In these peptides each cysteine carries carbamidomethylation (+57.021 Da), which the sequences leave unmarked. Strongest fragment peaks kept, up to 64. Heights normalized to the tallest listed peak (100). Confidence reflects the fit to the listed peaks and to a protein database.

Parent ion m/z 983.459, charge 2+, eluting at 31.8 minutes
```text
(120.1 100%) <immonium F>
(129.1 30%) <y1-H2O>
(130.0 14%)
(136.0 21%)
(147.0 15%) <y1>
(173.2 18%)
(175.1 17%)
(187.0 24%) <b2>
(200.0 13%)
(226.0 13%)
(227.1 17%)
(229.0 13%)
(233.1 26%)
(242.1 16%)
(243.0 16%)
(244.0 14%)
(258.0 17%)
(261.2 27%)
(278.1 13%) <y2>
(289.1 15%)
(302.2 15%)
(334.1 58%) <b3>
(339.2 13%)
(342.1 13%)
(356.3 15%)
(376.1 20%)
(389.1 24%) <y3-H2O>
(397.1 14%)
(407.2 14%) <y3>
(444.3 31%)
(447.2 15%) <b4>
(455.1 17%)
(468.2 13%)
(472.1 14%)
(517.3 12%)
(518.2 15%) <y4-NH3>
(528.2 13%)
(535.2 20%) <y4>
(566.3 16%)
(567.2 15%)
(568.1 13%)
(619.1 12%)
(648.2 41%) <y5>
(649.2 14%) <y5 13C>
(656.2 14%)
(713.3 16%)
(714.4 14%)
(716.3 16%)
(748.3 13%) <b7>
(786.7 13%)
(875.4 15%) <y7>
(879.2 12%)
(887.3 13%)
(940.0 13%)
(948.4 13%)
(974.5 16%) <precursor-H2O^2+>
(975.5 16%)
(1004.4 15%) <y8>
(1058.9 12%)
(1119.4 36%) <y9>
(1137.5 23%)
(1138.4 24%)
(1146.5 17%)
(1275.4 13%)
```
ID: DAFLDEGVDEQVLQEMK
Posterior probability: 0.99
Mods: none | Chemical formula: C84H132N20O32S | Theoretical neutral mass: 1964.9037 Da | Cleavages seen: 12 of 16 | Stretches of unproven order: D1-A2, D5-G7, Q11-V12

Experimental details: Organisms in this study: Drosophila melanogaster and Homo sapiens. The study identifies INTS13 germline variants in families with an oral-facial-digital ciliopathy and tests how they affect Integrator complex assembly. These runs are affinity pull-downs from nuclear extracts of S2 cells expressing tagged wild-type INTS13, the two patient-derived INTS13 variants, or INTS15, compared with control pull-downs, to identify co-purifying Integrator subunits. Conditions of this sample: strain: S2. Proteins were cut into peptides with trypsin. Analysis was carried out on Orbitrap Fusion. Low-resolution MS/MS; allow 0.5 m/z on fragment masses.